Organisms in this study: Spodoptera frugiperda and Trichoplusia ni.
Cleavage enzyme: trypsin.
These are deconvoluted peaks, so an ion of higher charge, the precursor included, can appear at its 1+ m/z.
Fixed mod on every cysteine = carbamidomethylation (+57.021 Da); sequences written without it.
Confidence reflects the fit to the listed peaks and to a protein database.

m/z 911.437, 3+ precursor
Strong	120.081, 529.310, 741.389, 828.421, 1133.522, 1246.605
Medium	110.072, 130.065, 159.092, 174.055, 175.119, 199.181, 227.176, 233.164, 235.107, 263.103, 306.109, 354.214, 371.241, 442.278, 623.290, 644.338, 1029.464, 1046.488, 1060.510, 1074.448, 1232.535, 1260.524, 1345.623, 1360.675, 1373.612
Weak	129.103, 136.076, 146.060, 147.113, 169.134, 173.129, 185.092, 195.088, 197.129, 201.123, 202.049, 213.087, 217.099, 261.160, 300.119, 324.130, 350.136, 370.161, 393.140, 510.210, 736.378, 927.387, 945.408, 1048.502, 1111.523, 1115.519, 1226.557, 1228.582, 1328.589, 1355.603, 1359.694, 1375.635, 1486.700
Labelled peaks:
ion	m/z
y1	175.119
y3	371.241
y4	442.278
y5	529.310
y6	644.338
y7	741.389
y8	828.421
y9	1046.488
y10	1133.522
y11	1246.605
y12	1359.694
b2	263.103
b3	350.136
b9	945.408
b10	1074.448
b11	1260.524
b12	1373.612
b13	1486.700
y3-NH3	354.214
y9-NH3	1029.464
y10-H2O	1115.519
b12-H2O	1355.603
a2	235.107
a11	1232.535
a12	1345.623
int. PV-CO	169.134
int. LS-CO	173.129
int. SP	185.092
int. GH	195.088
int. PV	197.129
int. LL-CO	199.181
int. LS	201.123
int. PD	213.087
int. LL	227.176
int. SPD	300.119
int. SW(diox)	306.109
int. GHE	324.130
int. SW(diox)S	393.140
int. GHEW	510.210
imm. H	110.072
imm. F	120.081
imm. W	159.092
Peptide call: FDSTNSVGHEWLLLSW(diox)SPDSAPVR, very likely
PTMs: dioxidation on W16 | Formula: C122H178N32O40 | Monoisotopic mass: 2731.2878 Da | Intensity explained: 84% | Bonds covered: 16 of 23 | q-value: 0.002 | Neutral mass: 2731.289 Da | Order not shown by the fragments: F1-D2, T4-H9, P22-V23